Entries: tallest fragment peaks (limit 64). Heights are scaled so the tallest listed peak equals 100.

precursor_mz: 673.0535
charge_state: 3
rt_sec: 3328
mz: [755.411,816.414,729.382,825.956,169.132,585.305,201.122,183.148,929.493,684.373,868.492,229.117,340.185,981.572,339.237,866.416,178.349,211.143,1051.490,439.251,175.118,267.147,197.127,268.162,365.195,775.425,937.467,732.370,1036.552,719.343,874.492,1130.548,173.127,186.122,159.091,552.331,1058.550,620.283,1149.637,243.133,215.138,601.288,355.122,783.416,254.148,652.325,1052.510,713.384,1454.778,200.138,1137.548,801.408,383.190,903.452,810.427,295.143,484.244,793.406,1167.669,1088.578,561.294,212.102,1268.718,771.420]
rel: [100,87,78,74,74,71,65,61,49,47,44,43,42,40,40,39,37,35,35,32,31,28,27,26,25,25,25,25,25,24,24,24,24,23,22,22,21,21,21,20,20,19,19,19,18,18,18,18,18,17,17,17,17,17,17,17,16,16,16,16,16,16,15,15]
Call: LGPVPVGETSVLIAVSSVHR
Certainty: near certain
Modifications: none; Elemental formula: C90H153N25O27; Calculated mass: 2016.1368 Da; Precursor mass error: +0.9 ppm; Precursor neutral mass: 2016.139 Da; Residues the ladder does not order: L1-P3, P5-V6, G7-E8, S10-V11, S16-H19
Peak labels:
* 175.118 = y1
* 254.148 = int. GPV
* 268.162 = b3
* 295.143 = y2-NH3
* 383.190 = int. PVGE
* 585.305 = y5
* 684.373 = y6
* 755.411 = y7
* 825.956 = y16++
* 868.492 = y8
* 981.572 = y9
* 1036.552 = b11
* 1149.637 = b12
* 1167.669 = y11
* 1268.718 = y12
* 1454.778 = y14

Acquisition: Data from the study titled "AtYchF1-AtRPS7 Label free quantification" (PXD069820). The sample derives from Arabidopsis thaliana. Sample details: material: whole seedlings; time: 11 days old. Cleavage enzyme: trypsin. Fragmentation by HCD; spectra measured on Orbitrap Fusion Lumos.